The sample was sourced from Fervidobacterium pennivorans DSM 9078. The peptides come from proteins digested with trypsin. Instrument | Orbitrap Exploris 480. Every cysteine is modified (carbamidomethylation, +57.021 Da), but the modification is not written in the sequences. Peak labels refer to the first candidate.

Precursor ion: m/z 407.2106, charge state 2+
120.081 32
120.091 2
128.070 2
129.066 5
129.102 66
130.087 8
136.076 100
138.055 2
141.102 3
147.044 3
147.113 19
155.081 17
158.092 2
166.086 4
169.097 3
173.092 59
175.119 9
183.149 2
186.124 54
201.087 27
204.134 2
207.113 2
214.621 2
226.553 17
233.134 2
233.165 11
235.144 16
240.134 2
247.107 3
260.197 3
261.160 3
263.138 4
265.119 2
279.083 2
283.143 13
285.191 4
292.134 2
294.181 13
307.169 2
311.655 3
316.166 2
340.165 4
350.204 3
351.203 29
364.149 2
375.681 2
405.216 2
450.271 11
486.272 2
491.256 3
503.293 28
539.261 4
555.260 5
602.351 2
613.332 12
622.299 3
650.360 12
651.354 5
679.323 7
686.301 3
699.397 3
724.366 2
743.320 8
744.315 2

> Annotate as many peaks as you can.
| m/z | ion |
|---|---|
| 120.081 | imm(F) |
| 136.076 | imm(Y) |
| 166.086 | y1 |
| 173.092 | a2 |
| 186.124 | GK internal |
| 201.087 | b2 |
| 235.144 | YV-CO internal |
| 263.138 | YV internal |
| 285.191 | VGK internal |
| 294.181 | y2 |
| 307.169 | y5++ |
| 351.203 | y3 |
| 364.149 | b3 |
| 450.271 | y4 |
| 613.332 | y5 |
| 724.366 | y6-H2O |

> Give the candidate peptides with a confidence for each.
AEYVGKF (confidence 95%)

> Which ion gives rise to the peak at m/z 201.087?
Assignment for m/z 201.087: b2, i.e. the first 2 residues (AE), charge 1+.

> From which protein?
Methyl-accepting chemotaxis protein (Ferpe_0367, H9UAG4), residues 212 to 218.

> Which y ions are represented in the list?
y1, y2, y3, y4 and y5.

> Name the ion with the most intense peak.
Peak at m/z 136.076, assigned imm(Y): the immonium ion of tyrosine.